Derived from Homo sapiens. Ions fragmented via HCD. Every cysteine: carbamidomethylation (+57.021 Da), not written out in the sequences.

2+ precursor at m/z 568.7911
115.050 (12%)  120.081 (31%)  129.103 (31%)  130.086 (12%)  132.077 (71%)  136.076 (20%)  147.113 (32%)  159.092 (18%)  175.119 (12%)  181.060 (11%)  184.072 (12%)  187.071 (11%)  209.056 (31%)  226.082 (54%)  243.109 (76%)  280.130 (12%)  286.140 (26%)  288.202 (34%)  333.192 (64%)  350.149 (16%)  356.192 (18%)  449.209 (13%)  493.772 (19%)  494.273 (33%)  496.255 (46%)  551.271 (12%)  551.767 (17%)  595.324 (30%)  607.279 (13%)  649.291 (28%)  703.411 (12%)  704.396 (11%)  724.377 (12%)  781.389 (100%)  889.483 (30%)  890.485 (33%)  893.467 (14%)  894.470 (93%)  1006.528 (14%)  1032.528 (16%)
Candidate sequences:
1. NQLGEVYWK	confident
Elemental formula: C53H77N13O15
Precursor error: +1.3 ppm
Bond coverage: 6 of 8
Source protein: Tetratricopeptide repeat protein 5 (TTC5, Q8N0Z6)
Location: 107-115
Order not fixed by the main ion series: N1-Q2, G4-E5
Ions assigned:
y(1): 147.113
y(2): 333.192
y(3): 496.255
y(4): 595.324
y(6): 781.389
y(7): 894.470
b(2): 243.109
b(3): 356.192
y(1)-H2O: 129.103
y(1)-NH3: 130.086
b(2)-NH3: 226.082
int GE: 187.071
int GEV: 286.140
int YW: 350.149
immonium Y: 136.076
immonium W: 159.092